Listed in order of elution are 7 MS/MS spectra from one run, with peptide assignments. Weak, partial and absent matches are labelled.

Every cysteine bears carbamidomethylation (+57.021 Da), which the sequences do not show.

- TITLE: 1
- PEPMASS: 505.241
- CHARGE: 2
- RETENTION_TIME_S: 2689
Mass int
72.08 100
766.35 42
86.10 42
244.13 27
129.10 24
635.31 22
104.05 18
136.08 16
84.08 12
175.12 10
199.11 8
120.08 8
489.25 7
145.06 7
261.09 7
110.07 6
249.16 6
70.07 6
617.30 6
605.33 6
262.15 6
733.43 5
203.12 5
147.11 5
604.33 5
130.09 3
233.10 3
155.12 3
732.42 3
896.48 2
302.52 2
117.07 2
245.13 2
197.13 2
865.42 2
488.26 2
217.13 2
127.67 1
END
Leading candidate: SGVMEPFSR (99%)
Fragment annotation:
72.08  imm. V
766.35  y6
244.13  b3
635.31  y5
104.05  imm. M
175.12  y1
120.08  imm. F
489.25  y4-NH3
145.06  b2
261.09  internal-ME
70.07  imm. P
617.30  y5-H2O
262.15  y2
233.10  internal-ME-CO
117.07  a2
245.13  y2-NH3
865.42  y7
488.26  y4-H2O

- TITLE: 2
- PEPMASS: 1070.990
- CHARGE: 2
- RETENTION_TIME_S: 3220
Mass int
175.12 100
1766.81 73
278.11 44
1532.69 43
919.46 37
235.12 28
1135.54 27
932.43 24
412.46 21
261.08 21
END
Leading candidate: YNPPHGGPADTDATSWIADR (90%)
Fragment annotation:
175.12  y1
1766.81  y17
278.11  b2
1532.69  y15
919.46  y8
235.12  internal-PH
1135.54  y10
932.43  y18++

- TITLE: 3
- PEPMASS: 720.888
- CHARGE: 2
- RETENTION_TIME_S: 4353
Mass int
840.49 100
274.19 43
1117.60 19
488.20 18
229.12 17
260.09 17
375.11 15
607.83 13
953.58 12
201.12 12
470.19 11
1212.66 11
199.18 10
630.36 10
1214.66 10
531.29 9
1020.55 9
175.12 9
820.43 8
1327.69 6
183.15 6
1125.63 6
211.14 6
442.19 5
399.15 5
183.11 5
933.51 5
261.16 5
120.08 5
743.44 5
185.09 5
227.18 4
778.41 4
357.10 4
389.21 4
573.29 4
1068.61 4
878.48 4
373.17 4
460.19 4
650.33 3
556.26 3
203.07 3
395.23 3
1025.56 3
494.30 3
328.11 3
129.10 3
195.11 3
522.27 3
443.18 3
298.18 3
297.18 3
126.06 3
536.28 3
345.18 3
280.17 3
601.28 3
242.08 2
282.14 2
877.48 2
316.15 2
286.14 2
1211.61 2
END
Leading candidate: IDSGDLPIVAADVR (99%)
Fragment annotation:
840.49  y8
274.19  y2
488.20  b5
229.12  b2
260.09  internal-DSG
375.11  internal-DSGD
953.58  y9
201.12  a2
470.19  b5-H2O
1212.66  y12
630.36  y6
531.29  y5
175.12  y1
1327.69  y13
183.15  internal-LP-CO
1125.63  y11
211.14  internal-LP
743.44  y7
389.21  y3
573.29  a6
1068.61  y10
373.17  b4
203.07  internal-DS
345.18  a4
601.28  b6
242.08  internal-DSG-H2O
316.15  b3
286.14  internal-GDL
Probably mixed in: QTDAFVLEFQGGK/2 at m/z 720.36, with y3 261.16, y5 536.28, y7 778.41, y8 877.48

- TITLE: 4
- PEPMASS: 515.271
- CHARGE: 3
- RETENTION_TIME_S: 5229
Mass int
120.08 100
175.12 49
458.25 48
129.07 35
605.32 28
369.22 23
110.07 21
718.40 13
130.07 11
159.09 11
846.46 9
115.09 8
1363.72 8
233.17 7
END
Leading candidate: AAQLNEAGALFPWR (90%)
Fragment annotation:
120.08  imm. F
175.12  y1
458.25  y3
129.07  internal-AG
605.32  y4
718.40  y5
159.09  imm. W
846.46  y7
115.09  a2

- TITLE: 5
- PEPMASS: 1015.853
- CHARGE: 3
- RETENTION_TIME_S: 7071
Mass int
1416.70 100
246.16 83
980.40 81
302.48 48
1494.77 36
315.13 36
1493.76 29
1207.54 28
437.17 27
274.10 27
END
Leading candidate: DAQLIAESFREGVPVIINLSQMSDADAR (60%)
Fragment annotation:
1416.70  b13
246.16  y2
980.40  y9
315.13  b3
1207.54  y11
274.10  internal-SDA

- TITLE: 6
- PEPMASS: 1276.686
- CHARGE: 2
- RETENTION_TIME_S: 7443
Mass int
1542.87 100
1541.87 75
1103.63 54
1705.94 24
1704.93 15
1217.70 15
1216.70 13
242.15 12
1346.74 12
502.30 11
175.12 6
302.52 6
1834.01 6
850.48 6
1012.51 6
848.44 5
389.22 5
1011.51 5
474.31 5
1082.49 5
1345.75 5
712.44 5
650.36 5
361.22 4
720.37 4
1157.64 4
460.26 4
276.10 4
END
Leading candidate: AGLFLAM(ox)QYPVEIPGVTVTNFLR (99%)
Fragment annotation:
1542.87  y14 isotope
1541.87  y14
1103.63  y10
1705.94  y15 isotope
1704.93  y15
1217.70  y11 isotope
1216.70  y11
242.15  b3
502.30  b5
175.12  y1
850.48  y7
1012.51  b9 isotope
848.44  b8
389.22  b4
1011.51  b9
474.31  a5
1345.75  y12
650.36  y5
361.22  a4
720.37  b7
276.10  internal-M(ox)Q

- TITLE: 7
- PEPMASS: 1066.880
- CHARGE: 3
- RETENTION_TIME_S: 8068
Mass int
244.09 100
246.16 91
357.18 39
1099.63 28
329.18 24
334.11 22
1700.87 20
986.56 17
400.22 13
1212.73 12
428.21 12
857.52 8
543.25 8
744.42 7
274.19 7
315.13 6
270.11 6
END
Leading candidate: DAGLADSVFADEVAAVEALRPLSVQEALDAR (60%)
Fragment annotation:
244.09  b3
246.16  y2
357.18  b4
329.18  a4
400.22  a5
428.21  b5

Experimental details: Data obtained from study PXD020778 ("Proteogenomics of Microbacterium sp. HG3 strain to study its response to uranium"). Taxon: Microbacterium sp. Conditions of this sample: strain: HG3. The peptides come from proteins digested with trypsin. Spectrometer: Q Exactive HF.